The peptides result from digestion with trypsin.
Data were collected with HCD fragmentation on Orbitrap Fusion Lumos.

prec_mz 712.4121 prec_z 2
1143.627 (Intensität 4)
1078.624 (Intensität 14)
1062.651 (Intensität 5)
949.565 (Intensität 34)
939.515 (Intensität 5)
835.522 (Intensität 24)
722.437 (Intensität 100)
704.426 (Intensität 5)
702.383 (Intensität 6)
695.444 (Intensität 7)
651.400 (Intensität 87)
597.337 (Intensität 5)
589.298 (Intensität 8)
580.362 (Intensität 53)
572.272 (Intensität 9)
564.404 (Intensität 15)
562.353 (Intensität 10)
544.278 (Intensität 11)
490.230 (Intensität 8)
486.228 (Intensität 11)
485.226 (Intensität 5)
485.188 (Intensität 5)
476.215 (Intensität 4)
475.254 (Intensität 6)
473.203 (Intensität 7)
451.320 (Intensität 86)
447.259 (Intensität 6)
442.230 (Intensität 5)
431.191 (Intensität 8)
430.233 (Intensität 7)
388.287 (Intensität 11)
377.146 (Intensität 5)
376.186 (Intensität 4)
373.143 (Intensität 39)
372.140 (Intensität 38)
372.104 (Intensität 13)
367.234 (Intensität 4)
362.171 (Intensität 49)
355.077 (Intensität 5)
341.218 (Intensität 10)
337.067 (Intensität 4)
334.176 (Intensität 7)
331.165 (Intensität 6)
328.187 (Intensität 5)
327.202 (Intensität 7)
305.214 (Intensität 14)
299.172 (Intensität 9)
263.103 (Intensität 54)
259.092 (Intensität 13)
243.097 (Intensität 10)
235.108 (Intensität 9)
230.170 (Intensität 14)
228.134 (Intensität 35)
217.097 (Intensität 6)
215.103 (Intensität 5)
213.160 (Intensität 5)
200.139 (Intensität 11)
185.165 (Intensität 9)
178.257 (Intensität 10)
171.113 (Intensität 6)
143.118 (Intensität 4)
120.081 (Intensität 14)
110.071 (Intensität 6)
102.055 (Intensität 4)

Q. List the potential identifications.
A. FDVINLAAEK[+304.2071]
Estimated confidence: 0.99
Lower-ranked matches: none in contention

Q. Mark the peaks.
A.
imm E 102.055
imm F 120.081
int VI-CO 185.165
int IN-CO 200.139
int VI 213.160
int DV 215.103
int IN 228.134
a2 235.108
b2 263.103
int NLA 299.172
intact tag 305.214
int VIN 327.202
int DVI 328.187
a3 334.176
int INL 341.218
b3 362.171
int DVIN 442.230
a4 447.259
y1 451.320
b4 475.254
y2-H2O 562.353
b5-NH3 572.272
y2 580.362
b5 589.298
y3 651.400
b6 702.383
y4-H2O 704.426
y4 722.437
y5 835.522
y6 949.565
y7 1062.651

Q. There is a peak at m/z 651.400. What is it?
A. The peak at m/z 651.400 is the ion y3, which here means the last 3 residues (AEK), charge 1+.

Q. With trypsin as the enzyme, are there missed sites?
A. None.

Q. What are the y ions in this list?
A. y1, y2, y3, y4, y5, y6 and y7.

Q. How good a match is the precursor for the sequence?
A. m/z calculated: 712.4094. Resulting error: +3.7 ppm.